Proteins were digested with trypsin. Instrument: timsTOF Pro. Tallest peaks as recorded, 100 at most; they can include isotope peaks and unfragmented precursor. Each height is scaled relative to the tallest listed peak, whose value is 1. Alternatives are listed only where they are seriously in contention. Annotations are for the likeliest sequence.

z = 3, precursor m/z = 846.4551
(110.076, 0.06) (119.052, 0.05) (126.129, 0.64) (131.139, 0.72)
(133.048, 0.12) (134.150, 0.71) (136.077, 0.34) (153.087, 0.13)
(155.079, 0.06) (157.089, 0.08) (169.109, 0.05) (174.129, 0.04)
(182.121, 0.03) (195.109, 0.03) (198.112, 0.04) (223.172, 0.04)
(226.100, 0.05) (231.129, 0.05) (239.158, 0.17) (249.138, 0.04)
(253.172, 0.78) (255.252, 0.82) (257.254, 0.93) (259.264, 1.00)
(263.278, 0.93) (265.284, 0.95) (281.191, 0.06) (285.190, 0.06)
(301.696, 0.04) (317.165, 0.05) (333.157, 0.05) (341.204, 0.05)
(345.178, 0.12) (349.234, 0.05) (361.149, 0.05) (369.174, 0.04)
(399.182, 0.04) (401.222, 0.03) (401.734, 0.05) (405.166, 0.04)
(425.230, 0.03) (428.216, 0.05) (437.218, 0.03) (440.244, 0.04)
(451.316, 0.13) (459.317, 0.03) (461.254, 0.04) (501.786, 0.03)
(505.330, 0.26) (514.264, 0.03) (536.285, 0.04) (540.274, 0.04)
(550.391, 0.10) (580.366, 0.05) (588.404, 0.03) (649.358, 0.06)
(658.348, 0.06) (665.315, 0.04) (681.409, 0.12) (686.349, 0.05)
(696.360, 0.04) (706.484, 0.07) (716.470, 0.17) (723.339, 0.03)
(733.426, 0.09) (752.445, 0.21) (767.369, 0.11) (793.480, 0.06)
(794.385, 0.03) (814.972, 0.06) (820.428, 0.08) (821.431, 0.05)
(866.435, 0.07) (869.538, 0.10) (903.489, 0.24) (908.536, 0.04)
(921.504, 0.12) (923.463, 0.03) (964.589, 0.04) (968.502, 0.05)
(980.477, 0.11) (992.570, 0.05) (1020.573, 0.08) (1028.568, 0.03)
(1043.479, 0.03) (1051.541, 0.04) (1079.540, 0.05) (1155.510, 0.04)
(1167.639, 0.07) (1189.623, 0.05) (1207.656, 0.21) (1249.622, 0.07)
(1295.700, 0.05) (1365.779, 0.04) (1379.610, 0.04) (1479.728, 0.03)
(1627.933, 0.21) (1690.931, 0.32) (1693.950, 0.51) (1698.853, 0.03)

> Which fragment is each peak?
126.13: tag reporter, 131.14: tag reporter, 134.15: tag reporter, 136.08: Y immonium, 341.20: y3 2+, 451.32: y1, 505.33: b2, 580.37: y2, 681.41: y3, 733.43: b4, 752.45: y4, 903.49: b6-H2O, 908.54: y6, 921.50: b6, 992.57: a7, 1020.57: b7, 1167.64: b8, 1189.62: y9-H2O, 1207.66: y9

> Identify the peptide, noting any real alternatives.
  (tmtpro)-SIPMSTVFYPSDGVATEK(tmtpro) (high, 99%)

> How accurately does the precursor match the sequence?
Since the calculated m/z is 846.4533, the error works out to +2.1 ppm.

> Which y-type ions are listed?
y1, y2, y3, y4, y6 and y9.